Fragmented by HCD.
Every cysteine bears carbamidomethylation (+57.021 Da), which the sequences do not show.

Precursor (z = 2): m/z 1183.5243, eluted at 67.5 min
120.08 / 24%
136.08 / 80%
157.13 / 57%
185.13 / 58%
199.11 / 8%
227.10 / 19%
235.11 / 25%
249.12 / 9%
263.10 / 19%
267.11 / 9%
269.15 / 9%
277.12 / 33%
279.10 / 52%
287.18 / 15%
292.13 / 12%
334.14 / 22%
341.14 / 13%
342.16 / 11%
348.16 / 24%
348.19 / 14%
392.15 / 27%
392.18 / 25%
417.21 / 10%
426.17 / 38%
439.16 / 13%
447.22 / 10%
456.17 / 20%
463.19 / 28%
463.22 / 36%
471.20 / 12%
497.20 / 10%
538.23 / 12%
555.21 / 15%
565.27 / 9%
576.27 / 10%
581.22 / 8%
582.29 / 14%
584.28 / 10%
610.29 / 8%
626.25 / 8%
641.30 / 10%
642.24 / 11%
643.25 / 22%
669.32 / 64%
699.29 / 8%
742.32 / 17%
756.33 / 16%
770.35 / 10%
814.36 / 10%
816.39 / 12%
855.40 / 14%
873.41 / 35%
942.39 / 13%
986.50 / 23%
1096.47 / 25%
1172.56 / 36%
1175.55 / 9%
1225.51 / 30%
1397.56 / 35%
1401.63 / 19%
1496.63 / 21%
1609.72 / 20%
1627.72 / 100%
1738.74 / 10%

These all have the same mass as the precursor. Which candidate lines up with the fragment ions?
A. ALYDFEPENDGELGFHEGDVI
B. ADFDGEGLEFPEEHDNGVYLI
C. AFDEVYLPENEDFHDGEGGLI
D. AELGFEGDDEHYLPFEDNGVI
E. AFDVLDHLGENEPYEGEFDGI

A = ALYDFEPENDGELGFHEGDVI. Ion matches (b and y): 12 for A, 1 for B, 2 for C, 0 for D and 1 for E.

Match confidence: confident
Annotation: 120.08 F immonium, 136.08 Y immonium, 157.13 a2, 185.13 b2, 199.11 EP-CO internal, 227.10 EP internal, 235.11 DF-CO internal, 249.12 FE-CO internal, 263.10 DF internal, 267.11 HE internal, 277.12 FE internal, 279.10 YD internal, 341.14 PEN internal, 342.16 GFH internal, 348.19 b3, 392.15 DFE internal, 392.18 LYD internal, 426.17 YDF internal, 439.16 HEGD internal, 447.22 ELGF internal, 456.17 PEND internal, 463.22 b4, 471.20 GFHE internal, 555.21 YDFE internal, 582.29 a5, 610.29 b5, 642.24 PENDGE internal, 669.32 y6, 814.36 y15(2+), 816.39 y7, 855.40 y8-H2O, 873.41 y8, 986.50 y9, 1172.56 y11, 1401.63 y13, 1609.72 y15-H2O, 1627.72 y15, 1738.74 y16-H2O